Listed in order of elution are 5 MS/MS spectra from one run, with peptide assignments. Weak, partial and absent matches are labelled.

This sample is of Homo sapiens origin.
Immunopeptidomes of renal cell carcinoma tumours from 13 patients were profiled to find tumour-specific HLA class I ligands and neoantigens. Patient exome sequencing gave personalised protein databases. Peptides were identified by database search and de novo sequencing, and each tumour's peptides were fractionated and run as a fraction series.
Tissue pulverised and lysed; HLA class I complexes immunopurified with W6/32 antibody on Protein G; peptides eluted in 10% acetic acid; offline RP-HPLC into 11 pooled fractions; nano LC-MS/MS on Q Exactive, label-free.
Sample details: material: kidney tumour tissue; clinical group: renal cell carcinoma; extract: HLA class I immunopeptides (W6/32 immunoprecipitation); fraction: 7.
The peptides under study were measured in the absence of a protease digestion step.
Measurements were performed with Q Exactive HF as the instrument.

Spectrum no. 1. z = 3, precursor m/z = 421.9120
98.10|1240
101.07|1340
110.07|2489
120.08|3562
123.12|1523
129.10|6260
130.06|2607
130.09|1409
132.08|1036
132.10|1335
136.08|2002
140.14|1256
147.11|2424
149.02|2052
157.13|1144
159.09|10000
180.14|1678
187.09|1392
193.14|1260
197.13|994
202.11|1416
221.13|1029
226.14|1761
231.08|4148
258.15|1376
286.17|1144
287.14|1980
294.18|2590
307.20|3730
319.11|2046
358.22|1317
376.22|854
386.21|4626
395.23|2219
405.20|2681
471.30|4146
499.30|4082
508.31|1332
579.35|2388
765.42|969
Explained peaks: 147.11 y1 +K; 294.18 y2 +F; 395.23 y3 +T; 508.31 y4 +L; 579.35 y5 +A; 765.42 y6 +W; 258.15 b2 +RT; 386.21 b3 +Q; 499.30 b4 +L; 129.10 y1-H2O; 130.09 y1-NH3; 358.22 a3; 471.30 a4; 286.17 internal-ALT; 101.07 imm(Q); 120.08 imm(F); 159.09 imm(W)
Call: RTQLWALTFK
Assignment confidence: confident, 99%
Could also be: none
Error: +0.5 ppm
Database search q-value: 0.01

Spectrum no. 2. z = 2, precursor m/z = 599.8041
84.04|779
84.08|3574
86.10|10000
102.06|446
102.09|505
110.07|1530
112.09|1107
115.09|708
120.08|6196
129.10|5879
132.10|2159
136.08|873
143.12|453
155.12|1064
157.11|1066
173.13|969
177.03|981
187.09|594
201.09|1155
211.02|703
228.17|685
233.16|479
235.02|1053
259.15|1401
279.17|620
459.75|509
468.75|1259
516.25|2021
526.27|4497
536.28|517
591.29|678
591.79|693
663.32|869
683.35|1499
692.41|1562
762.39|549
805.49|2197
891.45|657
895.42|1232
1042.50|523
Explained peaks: 536.28 y4; 683.35 y5 +F; 895.42 y7 +PD; 1042.50 y8 +F; 516.25 b4; 663.32 b5 +F; 762.39 b6 +V; 459.75 b7++ +R; 591.29 precursor-NH3++; 112.09 imm(R-NH3); 120.08 imm(F); 591.79 precursor-NH3++ M+1
Call: RFPDFVRDF
Assignment confidence: confident, 99%
Could also be: none
Error: +0.5 ppm
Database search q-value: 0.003

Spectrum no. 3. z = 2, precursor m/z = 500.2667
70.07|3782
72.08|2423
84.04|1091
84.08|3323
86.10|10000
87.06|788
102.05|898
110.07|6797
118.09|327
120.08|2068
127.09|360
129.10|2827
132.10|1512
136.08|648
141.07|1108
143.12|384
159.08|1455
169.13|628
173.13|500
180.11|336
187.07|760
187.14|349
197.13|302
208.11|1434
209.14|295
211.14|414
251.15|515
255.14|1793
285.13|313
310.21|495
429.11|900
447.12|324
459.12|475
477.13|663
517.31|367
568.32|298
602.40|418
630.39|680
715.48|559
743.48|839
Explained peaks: -
Call: unknown

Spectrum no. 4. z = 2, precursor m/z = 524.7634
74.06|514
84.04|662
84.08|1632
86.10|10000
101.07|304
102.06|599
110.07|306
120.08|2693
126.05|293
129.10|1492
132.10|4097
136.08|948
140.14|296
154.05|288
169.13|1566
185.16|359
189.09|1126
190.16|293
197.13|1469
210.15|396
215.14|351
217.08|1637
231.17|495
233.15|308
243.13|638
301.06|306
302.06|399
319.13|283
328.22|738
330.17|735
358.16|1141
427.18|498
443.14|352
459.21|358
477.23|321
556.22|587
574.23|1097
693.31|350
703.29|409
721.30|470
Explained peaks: 132.10 y1 +L; 231.17 y2 +V; 328.22 y3 +P; 217.08 b2 +SE; 330.17 b3 +L; 459.21 b4 +E; 574.23 b5 +D; 721.30 b6 +F; 556.22 b5-H2O; 703.29 b6-H2O; 189.09 a2; 693.31 a6; 169.13 internal-PV-CO; 197.13 internal-PV; 215.14 internal-EL-CO; 243.13 internal-EL; 358.16 internal-LED; 84.04 imm(E-H2O); 86.10 imm(L/I); 102.06 imm(E); 120.08 imm(F)
Call: SELEDFPVL
Assignment confidence: confident, 99%
Could also be: none
Error: -0.2 ppm
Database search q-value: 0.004

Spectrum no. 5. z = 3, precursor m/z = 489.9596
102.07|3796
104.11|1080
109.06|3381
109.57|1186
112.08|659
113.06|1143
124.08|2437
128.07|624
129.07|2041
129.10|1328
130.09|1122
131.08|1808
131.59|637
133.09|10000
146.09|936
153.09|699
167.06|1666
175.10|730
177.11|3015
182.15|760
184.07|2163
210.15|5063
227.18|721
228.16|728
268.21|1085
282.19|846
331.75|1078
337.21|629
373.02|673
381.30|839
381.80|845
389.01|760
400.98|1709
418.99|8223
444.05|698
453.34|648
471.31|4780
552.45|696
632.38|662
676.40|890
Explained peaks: -
Call: unknown